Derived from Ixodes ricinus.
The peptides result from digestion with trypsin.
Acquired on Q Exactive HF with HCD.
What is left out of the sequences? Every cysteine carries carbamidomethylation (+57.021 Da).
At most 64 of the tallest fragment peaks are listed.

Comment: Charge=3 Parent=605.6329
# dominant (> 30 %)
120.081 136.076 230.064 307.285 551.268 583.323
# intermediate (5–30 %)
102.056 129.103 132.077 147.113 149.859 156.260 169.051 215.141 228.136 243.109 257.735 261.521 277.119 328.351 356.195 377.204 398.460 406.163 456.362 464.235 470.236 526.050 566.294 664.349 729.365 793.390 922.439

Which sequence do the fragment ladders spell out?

Precursor record: m/z 605.6329 | charge 3+ | neutral mass 1813.877 Da.

The y series is read from the C-terminus and starts from water plus a proton (19.018):
y1 147.113: +128.095 = K
y3 377.204: +230.091 = perhaps E + T, or M + V (order unknown)
y4 464.235: +87.031 = S
y5 551.268: +87.033 = S
y6 664.349: +113.081 = L/I
y7 793.390: +129.041 = E
y8 922.439: +129.049 = E
Delta (MH+ - last y): 892.45 = residues not identified by this step

b fragments, read from the N-terminus, starting with one proton (1.007):
b2 243.109: +242.102 = perhaps N + Q (order unknown)
b3 356.195: +113.086 = L/I
b4 470.236: +114.041 = N
b5 583.323: +113.087 = L/I

b 583.323 plus y 922.439 differs from the neutral mass plus two protons by 310.13 = perhaps F + Y (order unknown)

Reading, N- to C-terminus: {242.102}LNL{310.13}EELSS{230.091}K (unresolved stretches are given as masses). Leu and Ile weigh the same, so both are written L.

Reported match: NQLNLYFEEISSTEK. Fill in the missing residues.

242.102 Da is NQ, whose residues add up to 242.102.
310.13 Da is YF, whose residues add up to 310.132.
230.091 Da is TE, whose residues add up to 230.090.
Calculated mass 1813.873 Da; observed 1813.877 Da.

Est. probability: 99%
Ions assigned: 147.113 is y1, 377.204 is y3, 464.235 is y4, 551.268 is y5, 664.349 is y6, 793.390 is y7, 922.439 is y8, 243.109 is b2, 356.195 is b3, 470.236 is b4, 583.323 is b5, 129.103 is y1-H2O, 566.294 is b5-NH3, 729.365 is b6-NH3, 228.136 is internal LN, 277.119 is internal FE, 406.163 is internal FEE, 102.056 is imm. E, 120.081 is imm. F, 136.076 is imm. Y